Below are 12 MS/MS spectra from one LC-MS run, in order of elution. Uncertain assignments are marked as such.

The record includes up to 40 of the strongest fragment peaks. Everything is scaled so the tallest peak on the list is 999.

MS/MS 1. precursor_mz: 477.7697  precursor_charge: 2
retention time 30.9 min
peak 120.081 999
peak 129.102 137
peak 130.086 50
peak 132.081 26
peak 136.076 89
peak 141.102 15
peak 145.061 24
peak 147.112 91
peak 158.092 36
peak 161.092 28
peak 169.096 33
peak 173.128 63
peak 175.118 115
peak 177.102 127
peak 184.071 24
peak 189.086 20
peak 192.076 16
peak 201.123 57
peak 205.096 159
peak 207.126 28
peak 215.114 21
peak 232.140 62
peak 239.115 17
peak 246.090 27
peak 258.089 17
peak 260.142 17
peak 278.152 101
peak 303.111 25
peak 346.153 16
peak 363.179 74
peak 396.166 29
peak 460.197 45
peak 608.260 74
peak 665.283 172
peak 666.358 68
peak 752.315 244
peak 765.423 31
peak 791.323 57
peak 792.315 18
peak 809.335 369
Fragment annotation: no ion series assigned
Putative peptide: no peptide assigned
Neutral mass: 953.525 Da

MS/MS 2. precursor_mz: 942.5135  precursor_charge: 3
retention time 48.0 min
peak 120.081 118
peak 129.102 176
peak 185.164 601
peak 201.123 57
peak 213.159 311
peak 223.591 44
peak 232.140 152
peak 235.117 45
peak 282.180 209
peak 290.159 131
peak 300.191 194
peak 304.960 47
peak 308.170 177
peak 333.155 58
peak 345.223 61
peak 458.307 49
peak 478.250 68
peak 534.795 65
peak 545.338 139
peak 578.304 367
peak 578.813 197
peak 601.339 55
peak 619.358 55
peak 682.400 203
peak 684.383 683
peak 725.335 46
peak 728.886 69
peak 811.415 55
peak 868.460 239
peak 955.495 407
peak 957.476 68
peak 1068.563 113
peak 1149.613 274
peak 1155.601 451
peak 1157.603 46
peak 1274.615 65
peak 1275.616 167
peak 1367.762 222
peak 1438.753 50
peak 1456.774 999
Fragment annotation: no ion series assigned
Putative peptide: unknown
Neutral mass: 2824.519 Da

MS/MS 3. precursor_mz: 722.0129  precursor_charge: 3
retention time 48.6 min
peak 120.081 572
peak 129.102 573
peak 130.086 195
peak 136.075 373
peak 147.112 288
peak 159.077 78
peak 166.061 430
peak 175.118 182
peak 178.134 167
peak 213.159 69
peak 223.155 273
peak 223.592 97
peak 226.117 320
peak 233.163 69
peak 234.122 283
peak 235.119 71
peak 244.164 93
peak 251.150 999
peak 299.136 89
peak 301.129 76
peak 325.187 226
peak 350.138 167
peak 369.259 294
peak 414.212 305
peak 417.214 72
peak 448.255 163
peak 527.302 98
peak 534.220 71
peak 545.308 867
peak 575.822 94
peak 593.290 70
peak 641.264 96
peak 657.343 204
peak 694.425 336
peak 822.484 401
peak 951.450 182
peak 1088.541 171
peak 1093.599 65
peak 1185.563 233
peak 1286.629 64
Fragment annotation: 147.11 -> y1 | 448.26 -> y4 | 545.31 -> y5 | 951.45 -> y8 | 1185.56 -> y10 | 593.29 -> y10²⁺ | 1286.63 -> y11 | 251.15 -> b2 | 414.21 -> b3 | 129.10 -> y1-H2O | 130.09 -> y1-NH3 | 223.16 -> a2 | 226.12 -> QP internal | 235.12 -> PH internal | 301.13 -> HY internal | 641.26 -> PHDYQ internal | 120.08 -> immonium F | 136.08 -> immonium Y
Putative peptide: LHYYNSVTPHDYQPPGFK with an M+1 precursor, probable, 90%
Elemental formula: C102H139N25O28; Organism: Mus musculus; Neutral mass: 2163.017 Da (M+1 peak)

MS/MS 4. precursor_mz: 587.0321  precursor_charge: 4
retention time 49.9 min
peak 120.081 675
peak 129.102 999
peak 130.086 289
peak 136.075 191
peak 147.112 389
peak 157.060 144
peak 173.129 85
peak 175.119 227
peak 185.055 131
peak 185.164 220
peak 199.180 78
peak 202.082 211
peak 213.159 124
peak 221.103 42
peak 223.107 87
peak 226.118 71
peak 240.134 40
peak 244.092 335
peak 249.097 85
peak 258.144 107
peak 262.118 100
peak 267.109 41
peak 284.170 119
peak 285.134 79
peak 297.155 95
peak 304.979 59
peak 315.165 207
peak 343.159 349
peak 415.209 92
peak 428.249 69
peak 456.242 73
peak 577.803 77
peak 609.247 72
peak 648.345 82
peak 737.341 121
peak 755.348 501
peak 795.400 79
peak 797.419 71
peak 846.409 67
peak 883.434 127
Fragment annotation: 147.11 -> y1 | 284.17 -> y2 | 415.21 -> y3 | 755.35 -> y6 | 883.43 -> y7 | 846.41 -> y14²⁺ | 202.08 -> b2 | 129.10 -> y1-H2O | 130.09 -> y1-NH3 | 737.34 -> y6-H2O | 185.06 -> b2-NH3 | 297.16 -> NSL-H2O internal | 315.17 -> NSL internal | 120.08 -> immonium F
Putative peptide: SNNSLHFAETFNVKPQDMHK with an M+1 precursor, probable, 90%
Elemental formula: C102H154N30O32S; Neutral mass: 2344.099 Da (M+1 peak)

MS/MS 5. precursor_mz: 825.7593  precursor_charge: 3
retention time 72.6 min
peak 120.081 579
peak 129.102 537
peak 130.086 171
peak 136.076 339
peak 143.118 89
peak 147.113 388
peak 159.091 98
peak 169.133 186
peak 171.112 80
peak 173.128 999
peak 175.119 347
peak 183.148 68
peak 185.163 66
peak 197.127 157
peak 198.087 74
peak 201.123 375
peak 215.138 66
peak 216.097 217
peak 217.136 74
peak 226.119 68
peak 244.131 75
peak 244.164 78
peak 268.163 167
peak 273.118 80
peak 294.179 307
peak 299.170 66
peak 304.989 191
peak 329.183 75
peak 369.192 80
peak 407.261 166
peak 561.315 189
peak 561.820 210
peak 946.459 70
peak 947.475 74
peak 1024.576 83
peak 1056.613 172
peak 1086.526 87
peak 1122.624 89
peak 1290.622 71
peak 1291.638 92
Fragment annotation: 147.11 -> y1 | 294.18 -> y2 | 407.26 -> y3 | 1056.61 -> y9 | 201.12 -> b2 | 329.18 -> b3 | 129.10 -> y1-H2O | 130.09 -> y1-NH3 | 173.13 -> a2 | 143.12 -> GL-CO internal | 171.11 -> GL internal | 198.09 -> SQ-H2O internal | 216.10 -> SQ internal | 273.12 -> QGS internal | 299.17 -> LQG internal | 120.08 -> immonium F
Putative peptide: SLQGSQQMTNTELHTQGLLLFK with an M+1 precursor, probable, 90%
Elemental formula: C107H176N30O35S; Organism: Mus musculus; Neutral mass: 2474.256 Da (M+1 peak)

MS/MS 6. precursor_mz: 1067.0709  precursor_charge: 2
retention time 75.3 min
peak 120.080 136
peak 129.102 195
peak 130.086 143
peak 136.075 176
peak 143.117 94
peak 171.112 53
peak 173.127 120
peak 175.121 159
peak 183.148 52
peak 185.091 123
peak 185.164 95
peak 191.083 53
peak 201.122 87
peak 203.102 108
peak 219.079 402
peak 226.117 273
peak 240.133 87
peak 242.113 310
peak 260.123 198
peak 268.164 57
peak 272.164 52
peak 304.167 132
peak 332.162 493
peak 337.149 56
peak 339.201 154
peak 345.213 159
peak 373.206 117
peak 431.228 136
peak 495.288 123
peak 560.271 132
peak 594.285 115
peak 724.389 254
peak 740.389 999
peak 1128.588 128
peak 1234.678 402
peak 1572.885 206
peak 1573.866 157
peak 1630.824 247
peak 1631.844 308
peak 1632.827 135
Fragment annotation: 740.39 -> y7 | 1234.68 -> y12 | 219.08 -> b2 | 332.16 -> b3 | 431.23 -> b4 | 560.27 -> b5 | 129.10 -> y1-H2O | 130.09 -> y1-NH3 | 268.16 -> b3-CH4SO | 191.08 -> a2 | 304.17 -> a3 | 143.12 -> GI-CO internal | 171.11 -> GI internal | 226.12 -> PQ internal | 339.20 -> PQI internal | 495.29 -> PGINI internal | 594.29 -> PPNVAD internal
Putative peptide: M(+15.99)ALVEPQIPGINIPPNVADK with an M+1 precursor, probable, 90%
Elemental formula: C95H158N24O29S; Organism: Mus musculus; Neutral mass: 2132.127 Da (M+1 peak)

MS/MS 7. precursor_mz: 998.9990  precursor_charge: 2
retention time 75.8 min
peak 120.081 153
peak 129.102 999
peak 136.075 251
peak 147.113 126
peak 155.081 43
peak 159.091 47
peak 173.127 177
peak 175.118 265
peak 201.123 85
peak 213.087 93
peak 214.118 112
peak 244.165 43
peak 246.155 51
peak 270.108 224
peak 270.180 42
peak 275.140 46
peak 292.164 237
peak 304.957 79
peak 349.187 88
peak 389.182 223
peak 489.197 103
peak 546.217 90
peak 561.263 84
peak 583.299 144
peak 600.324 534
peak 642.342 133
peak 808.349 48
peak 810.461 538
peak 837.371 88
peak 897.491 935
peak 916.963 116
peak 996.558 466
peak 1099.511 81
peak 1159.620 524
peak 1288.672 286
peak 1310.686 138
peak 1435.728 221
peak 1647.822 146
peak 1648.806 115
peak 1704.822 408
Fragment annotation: 175.12 -> y1 | 246.16 -> y2 | 600.32 -> y5 | 810.46 -> y7 | 897.49 -> y8 | 996.56 -> y9 | 1159.62 -> y10 | 1288.67 -> y11 | 1435.73 -> y12 | 1647.82 -> y14 | 1704.82 -> y15 | 916.96 -> y16²⁺ | 292.16 -> b2 | 349.19 -> b3 | 561.26 -> b5 | 837.37 -> b7 | 1099.51 -> b9 | 583.30 -> y5-NH3 | 275.14 -> b2-NH3 | 155.08 -> GP internal | 213.09 -> PD internal | 270.11 -> GPD internal | 489.20 -> PDFE internal | 120.08 -> immonium F | 136.08 -> immonium Y | 159.09 -> immonium W
Putative peptide: YKGPDFEYVSPIPAWAR with an M+1 precursor, confident, 99%
Elemental formula: C96H134N22O25; Organism: Mus musculus; Neutral mass: 1995.983 Da (M+1 peak)

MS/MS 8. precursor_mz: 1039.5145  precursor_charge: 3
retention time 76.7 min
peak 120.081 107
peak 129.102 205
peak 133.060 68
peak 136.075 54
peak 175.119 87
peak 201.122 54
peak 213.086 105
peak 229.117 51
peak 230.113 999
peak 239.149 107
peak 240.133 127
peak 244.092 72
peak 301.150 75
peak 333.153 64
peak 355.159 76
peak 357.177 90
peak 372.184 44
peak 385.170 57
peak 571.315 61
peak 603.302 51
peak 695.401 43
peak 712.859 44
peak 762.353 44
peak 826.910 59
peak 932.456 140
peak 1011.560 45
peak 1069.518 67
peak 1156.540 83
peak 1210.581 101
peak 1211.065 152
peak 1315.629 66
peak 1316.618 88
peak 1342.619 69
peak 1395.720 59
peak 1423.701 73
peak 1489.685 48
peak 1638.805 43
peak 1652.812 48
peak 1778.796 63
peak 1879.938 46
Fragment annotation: 175.12 -> y1 | 762.35 -> y7 | 932.46 -> y9 | 1069.52 -> y10 | 1156.54 -> y11 | 1342.62 -> y12 | 1489.69 -> y13 | 1778.80 -> y16 | 1210.58 -> y23²⁺ | 1315.63 -> y25²⁺ | 229.12 -> b2 | 357.18 -> b3 | 695.40 -> b6 | 201.12 -> a2 | 372.18 -> DQK internal | 385.17 -> PATD internal | 120.08 -> immonium F
Putative peptide: IDQKPLPATDSAVTSTFWSHGLAEMAGQR with an M+2 precursor, probable, 90%
Elemental formula: C136H212N38O44S; Organism: Mus musculus; Neutral mass: 3115.522 Da (M+2 peak)

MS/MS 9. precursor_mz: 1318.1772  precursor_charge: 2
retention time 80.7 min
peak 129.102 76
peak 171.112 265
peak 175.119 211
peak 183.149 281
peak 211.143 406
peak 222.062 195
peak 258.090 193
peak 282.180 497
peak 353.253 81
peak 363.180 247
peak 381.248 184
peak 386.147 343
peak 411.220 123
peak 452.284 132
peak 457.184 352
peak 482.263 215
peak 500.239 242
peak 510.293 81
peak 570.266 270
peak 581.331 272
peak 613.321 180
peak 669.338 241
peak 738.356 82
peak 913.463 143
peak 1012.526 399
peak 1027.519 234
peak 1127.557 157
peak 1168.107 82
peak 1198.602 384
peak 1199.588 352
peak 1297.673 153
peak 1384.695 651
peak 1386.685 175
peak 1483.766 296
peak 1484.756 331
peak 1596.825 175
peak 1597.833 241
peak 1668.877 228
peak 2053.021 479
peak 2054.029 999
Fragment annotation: 175.12 -> y1 | 363.18 -> y3 | 500.24 -> y4 | 613.32 -> y5 | 913.46 -> y8 | 1012.53 -> y9 | 1127.56 -> y10 | 1198.60 -> y11 | 1297.67 -> y12 | 1384.70 -> y13 | 1483.77 -> y14 | 2053.02 -> y19 | 171.11 -> b2 | 510.29 -> b5 | 581.33 -> b6 | 183.15 -> PL-CO internal | 211.14 -> PL internal | 258.09 -> PC(+57.02) internal | 282.18 -> PLA internal | 386.15 -> PC(+57.02)Q internal | 411.22 -> AEPL internal | 457.18 -> APC(+57.02)Q internal | 570.27 -> PC(+57.02)QAL internal | 669.34 -> PC(+57.02)QALV internal | 2054.03 -> y19+i
Putative peptide: VAEPLAPC(+57.02)QALVSVADVQATLHGMR with an M+2 precursor, probable, 95%
Elemental formula: C113H189N33O35S2; Organism: Mus musculus; Neutral mass: 2634.340 Da (M+2 peak)

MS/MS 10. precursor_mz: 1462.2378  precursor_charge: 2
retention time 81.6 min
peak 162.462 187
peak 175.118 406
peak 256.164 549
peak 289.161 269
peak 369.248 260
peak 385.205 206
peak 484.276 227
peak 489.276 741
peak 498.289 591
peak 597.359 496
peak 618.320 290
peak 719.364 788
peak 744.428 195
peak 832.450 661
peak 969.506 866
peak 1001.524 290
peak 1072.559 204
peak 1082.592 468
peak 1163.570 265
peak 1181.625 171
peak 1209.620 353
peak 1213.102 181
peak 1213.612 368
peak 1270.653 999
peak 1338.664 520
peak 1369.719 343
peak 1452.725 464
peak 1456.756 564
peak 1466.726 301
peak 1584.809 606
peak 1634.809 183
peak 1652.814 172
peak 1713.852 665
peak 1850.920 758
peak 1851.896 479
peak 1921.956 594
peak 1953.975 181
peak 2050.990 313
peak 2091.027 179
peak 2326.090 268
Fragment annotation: 175.12 -> y1 | 289.16 -> y2 | 489.28 -> y4 | 618.32 -> y5 | 719.36 -> y6 | 832.45 -> y7 | 969.51 -> y8 | 1082.59 -> y9 | 1270.65 -> y11 | 1369.72 -> y12 | 1456.76 -> y13 | 1584.81 -> y14 | 1713.85 -> y15 | 1850.92 -> y16 | 1921.96 -> y17 | 2050.99 -> y18 | 2326.09 -> y20 | 1163.57 -> y20²⁺ | 1213.10 -> y21²⁺ | 256.16 -> b3 | 369.25 -> b4 | 498.29 -> b5 | 597.36 -> b6 | 744.43 -> b7 | 1001.52 -> b9 | 1072.56 -> b10 | 1209.62 -> b11 | 1338.66 -> b12 | 1466.73 -> b13 | 1652.81 -> b15 | 1953.98 -> b18 | 2091.03 -> b19 | 1634.81 -> b15-H2O | 1181.63 -> a11 | 1452.73 -> precursor-H2O²⁺ | 1213.61 -> y21²⁺+i
Putative peptide: AALLEVFQEAHEQSVGMLHLTESINR with an M+1 precursor, confident, 99%
Elemental formula: C127H204N36O41S; Organism: Mus musculus; Neutral mass: 2922.461 Da (M+1 peak)

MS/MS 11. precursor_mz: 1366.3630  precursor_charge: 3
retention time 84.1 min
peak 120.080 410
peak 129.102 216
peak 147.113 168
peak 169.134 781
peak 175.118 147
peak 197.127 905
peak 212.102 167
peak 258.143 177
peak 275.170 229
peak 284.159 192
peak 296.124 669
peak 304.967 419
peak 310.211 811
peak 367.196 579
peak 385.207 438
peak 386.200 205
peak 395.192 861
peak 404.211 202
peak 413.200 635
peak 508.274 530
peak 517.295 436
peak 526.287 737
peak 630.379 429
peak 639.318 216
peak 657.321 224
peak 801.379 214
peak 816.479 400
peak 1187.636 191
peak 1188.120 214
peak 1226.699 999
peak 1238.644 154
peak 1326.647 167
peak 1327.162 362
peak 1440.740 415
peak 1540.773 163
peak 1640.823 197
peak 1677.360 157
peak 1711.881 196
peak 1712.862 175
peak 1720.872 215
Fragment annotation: 147.11 -> y1 | 275.17 -> y2 | 404.21 -> y3 | 517.30 -> y4 | 630.38 -> y5 | 816.48 -> y7 | 1226.70 -> y11 | 1712.86 -> y15 | 1188.12 -> y21²⁺ | 1238.64 -> y22²⁺ | 1440.74 -> y25²⁺ | 1677.36 -> y30²⁺ | 1720.87 -> y31²⁺ | 413.20 -> b4 | 526.29 -> b5 | 657.32 -> b6 | 129.10 -> y1-H2O | 258.14 -> y2-NH3 | 386.20 -> y3-H2O | 1711.88 -> y31-H2O²⁺ | 296.12 -> b3-H2O | 395.19 -> b4-H2O | 508.27 -> b5-H2O | 639.32 -> b6-H2O | 385.21 -> a4 | 169.13 -> PV-CO internal | 197.13 -> PV internal | 284.16 -> SPV internal | 310.21 -> PVL internal
Putative peptide: ESPVLMSSADSIYLQTPLHMAIAYN(+0.98)HPDVVSVILEQK, probable, 90%
Elemental formula: C183H290N44O58S2; Organism: Mus musculus; Neutral mass: 4096.067 Da

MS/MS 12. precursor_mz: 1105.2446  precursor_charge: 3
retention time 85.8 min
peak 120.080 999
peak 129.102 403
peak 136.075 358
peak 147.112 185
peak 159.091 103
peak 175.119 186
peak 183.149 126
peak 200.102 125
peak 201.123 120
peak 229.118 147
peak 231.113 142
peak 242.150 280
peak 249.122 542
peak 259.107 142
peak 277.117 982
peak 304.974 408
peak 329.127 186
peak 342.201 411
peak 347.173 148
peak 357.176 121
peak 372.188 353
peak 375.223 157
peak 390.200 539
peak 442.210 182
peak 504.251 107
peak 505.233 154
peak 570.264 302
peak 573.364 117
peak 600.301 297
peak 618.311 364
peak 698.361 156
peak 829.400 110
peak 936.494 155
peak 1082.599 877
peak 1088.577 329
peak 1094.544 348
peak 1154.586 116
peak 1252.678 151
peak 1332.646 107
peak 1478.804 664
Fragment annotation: 147.11 -> y1 | 375.22 -> y3 | 573.36 -> y5 | 1082.60 -> y10 | 1478.80 -> y14 | 1088.58 -> y20²⁺ | 277.12 -> b2 | 390.20 -> b3 | 618.31 -> b5 | 129.10 -> y1-H2O | 259.11 -> b2-H2O | 372.19 -> b3-H2O | 600.30 -> b5-H2O | 249.12 -> a2 | 201.12 -> IS internal | 229.12 -> LD internal | 242.15 -> IQ internal | 329.13 -> PAC(+57.02) internal | 342.20 -> LLD internal | 357.18 -> DIQ internal | 442.21 -> PAC(+57.02)I internal | 570.26 -> PAC(+57.02)IQ internal | 698.36 -> PAC(+57.02)IQK internal | 120.08 -> immonium F
Putative peptide: EFLLDIQFMPAC(+57.02)IQKPEGLPPISDVVLDK with an M+1 precursor, probable, 90%
Elemental formula: C152H242N34O44S2; Organism: Mus musculus; Neutral mass: 3312.712 Da (M+1 peak)

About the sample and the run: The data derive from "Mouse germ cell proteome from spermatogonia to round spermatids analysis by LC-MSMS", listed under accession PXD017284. The sample comes from Mus musculus. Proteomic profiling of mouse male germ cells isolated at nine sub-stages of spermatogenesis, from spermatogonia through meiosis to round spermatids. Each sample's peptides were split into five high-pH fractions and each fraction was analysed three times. Sample details: material: male germ cells; fraction: fraction 4. Enzyme used for proteolysis: trypsin. Spectra from Q Exactive HF, fragmentation method HCD.